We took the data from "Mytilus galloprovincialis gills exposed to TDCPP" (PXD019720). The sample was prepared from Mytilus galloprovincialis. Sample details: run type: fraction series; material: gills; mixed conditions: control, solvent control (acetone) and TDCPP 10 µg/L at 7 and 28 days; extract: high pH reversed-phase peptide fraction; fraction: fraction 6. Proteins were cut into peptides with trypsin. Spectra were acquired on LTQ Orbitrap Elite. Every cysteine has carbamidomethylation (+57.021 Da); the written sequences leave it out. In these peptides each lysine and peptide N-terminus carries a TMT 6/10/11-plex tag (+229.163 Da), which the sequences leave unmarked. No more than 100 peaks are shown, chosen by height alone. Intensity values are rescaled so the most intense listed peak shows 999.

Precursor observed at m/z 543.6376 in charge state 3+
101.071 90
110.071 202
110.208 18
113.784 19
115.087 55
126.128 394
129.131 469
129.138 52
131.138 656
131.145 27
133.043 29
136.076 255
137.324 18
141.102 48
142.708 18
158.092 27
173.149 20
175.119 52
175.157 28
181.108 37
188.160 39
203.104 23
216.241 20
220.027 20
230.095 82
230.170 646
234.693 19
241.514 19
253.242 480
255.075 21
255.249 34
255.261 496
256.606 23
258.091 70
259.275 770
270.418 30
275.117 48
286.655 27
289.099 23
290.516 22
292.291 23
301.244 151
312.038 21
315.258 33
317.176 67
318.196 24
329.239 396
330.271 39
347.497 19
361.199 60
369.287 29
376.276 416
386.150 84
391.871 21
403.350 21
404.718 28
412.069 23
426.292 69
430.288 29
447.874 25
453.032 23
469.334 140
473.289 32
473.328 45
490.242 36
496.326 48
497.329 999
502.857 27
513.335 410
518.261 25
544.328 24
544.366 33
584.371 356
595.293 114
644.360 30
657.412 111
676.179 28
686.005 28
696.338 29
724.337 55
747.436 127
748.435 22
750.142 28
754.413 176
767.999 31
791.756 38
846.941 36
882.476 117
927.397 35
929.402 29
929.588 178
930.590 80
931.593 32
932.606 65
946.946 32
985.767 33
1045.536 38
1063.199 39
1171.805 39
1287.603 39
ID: VPAPCQYAHK
Estimated probability: 99%
PTMs: only the fixed ones | Calculated mass: 1627.8910 Da | Precursor mass error: -0.0 ppm | Explained intensity: 60% | Bond coverage: 9 of 9
Assigned peaks: 376.276 (y1) | 513.335 (y2) | 584.371 (y3) | 747.436 (y4) | 518.261 (y6^2) | 329.239 (b1) | 426.292 (b2) | 497.329 (b3) | 754.413 (b5) | 882.476 (b6) | 1045.536 (b7) | 301.244 (a1) | 469.334 (a3) | 230.095 (internal PC-CO) | 258.091 (internal PC) | 289.099 (internal CQ) | 386.150 (internal PCQ) | 101.071 (Q immonium) | 110.071 (H immonium) | 133.043 (C(cam) immonium) | 136.076 (Y immonium) | 230.170 (cleaved tag) | 126.128 (reporter ion) | 129.131 (reporter ion) | 129.138 (reporter ion) | 131.138 (reporter ion) | 131.145 (reporter ion) | 748.435 (y4+i)